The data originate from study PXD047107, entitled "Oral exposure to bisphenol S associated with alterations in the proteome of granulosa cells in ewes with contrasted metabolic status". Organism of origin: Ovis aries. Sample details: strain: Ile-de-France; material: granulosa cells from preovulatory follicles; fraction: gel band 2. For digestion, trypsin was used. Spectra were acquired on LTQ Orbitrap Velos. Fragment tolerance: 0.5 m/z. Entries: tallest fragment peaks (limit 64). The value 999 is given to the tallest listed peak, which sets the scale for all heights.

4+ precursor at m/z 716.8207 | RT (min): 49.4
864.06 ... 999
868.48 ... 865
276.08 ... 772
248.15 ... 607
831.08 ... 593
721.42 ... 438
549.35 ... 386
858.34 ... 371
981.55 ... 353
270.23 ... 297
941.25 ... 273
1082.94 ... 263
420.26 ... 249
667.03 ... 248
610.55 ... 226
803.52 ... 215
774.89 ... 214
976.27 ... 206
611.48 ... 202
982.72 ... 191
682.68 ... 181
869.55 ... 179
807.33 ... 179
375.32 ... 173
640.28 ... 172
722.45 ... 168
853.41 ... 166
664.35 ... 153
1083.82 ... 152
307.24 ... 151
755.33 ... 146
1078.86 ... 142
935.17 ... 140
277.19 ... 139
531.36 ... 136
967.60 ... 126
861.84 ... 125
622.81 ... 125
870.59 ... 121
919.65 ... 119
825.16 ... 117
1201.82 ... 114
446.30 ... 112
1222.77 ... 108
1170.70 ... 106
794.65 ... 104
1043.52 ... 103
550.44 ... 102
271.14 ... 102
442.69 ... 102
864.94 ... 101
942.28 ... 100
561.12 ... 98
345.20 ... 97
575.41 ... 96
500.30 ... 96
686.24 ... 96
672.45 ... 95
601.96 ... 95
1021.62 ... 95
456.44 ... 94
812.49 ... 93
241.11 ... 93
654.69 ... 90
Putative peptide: TC(+71.04)VADESHAGC(+57.02)DKSLHTLFGDELC(+57.02)K (0.70)
Measured neutral mass: 2863.254 Da
Annotated peaks: 864.06 is y23+++ | 868.48 is y7 | 276.08 is b2 | 248.15 is a2 | 831.08 is y22+++ | 721.42 is y6 | 549.35 is y4 | 981.55 is y8 | 420.26 is y3 | 610.55 is y10++ | 976.27 is y17++ | 982.72 is y8 isotope | 869.55 is y7 isotope | 375.32 is b3 | 722.45 is y6 isotope | 664.35 is y5 | 307.24 is y2 | 531.36 is y4-H2O | 446.30 is b4 | 550.44 is y4 isotope | 601.96 is b11++